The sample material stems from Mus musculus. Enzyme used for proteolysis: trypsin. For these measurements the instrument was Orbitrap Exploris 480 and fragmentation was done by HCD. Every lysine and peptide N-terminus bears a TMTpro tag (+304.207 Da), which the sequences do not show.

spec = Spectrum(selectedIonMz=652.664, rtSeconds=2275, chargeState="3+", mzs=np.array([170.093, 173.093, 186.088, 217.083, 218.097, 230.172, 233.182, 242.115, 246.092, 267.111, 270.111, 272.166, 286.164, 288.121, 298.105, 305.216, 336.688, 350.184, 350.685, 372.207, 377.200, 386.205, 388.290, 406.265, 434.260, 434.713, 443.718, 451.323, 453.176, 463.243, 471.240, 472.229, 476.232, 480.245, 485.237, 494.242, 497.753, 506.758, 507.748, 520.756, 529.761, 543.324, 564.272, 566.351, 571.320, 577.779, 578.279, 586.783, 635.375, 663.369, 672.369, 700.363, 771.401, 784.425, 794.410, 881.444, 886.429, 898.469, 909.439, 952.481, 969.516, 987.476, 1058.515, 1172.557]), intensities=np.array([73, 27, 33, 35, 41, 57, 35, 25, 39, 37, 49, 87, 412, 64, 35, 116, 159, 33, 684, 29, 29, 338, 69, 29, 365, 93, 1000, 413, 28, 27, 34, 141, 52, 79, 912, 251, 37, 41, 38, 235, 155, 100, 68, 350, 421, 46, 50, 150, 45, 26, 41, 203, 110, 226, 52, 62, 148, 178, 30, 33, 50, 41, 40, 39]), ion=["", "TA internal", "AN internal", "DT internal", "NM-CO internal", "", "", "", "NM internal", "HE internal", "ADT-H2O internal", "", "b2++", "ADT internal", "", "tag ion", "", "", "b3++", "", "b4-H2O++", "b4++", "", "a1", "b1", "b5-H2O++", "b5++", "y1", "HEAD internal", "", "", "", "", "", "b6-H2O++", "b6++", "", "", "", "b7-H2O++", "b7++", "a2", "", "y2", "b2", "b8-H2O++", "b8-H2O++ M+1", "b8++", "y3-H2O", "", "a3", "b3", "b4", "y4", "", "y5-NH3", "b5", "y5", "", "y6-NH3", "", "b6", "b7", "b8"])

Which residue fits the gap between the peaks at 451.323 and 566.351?
A residue mass of 115.027, that of aspartate (D), matches the observed gap of 115.028.

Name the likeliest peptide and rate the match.
EHEADTANMSDK - confident, 99%

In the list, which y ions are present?
y1, y2, y4 and y5.

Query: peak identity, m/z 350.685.
Ion: b3++. m/z: 350.685. Corresponds to the first 3 residues (EHE), charge 2+.

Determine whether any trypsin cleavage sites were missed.
None present.

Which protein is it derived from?
N-alpha-acetyltransferase 15, NatA auxiliary subunit (Naa15, Q80UM3), residues 579 to 590.